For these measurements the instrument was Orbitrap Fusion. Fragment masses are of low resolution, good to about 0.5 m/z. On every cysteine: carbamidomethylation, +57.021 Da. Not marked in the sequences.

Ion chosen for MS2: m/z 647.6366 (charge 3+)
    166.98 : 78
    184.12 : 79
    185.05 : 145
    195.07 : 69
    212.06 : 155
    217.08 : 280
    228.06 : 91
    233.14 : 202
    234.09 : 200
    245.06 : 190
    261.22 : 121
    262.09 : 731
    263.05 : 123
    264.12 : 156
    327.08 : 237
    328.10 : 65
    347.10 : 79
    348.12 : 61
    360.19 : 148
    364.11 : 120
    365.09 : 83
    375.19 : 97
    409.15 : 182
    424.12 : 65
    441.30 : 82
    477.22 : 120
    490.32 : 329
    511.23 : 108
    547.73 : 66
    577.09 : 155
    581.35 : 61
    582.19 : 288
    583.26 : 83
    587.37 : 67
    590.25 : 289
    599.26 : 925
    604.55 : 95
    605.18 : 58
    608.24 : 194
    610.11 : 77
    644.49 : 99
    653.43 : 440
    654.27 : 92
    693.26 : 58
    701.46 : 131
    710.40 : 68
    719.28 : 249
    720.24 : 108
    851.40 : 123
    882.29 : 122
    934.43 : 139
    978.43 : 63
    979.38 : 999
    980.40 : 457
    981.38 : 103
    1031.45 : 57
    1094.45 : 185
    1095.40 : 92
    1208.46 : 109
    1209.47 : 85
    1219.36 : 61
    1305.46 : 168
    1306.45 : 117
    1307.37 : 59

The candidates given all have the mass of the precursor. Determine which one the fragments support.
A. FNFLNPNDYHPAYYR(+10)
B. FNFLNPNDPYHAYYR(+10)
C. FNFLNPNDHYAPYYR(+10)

Answer: B
Series b and y, matched ions: 15 for A, 19 for B and 15 for C.

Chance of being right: 99%
Peak identities:
185.05 y1
511.23 y3
582.19 y4
719.28 y5
360.19 y5 2+
882.29 y6
979.38 y7
490.32 y7 2+
1094.45 y8
547.73 y8 2+
1208.46 y9
604.55 y9 2+
1305.46 y10
653.43 y10 2+
710.40 y11 2+
262.09 b2
409.15 b3
424.12 b7 2+
166.98 y1-H2O
245.06 b2-NH3
608.24 a5
1031.45 a9
583.26 y4 isotope
720.24 y5 isotope
980.40 y7 isotope
1095.40 y8 isotope
1209.47 y9 isotope
1306.45 y10 isotope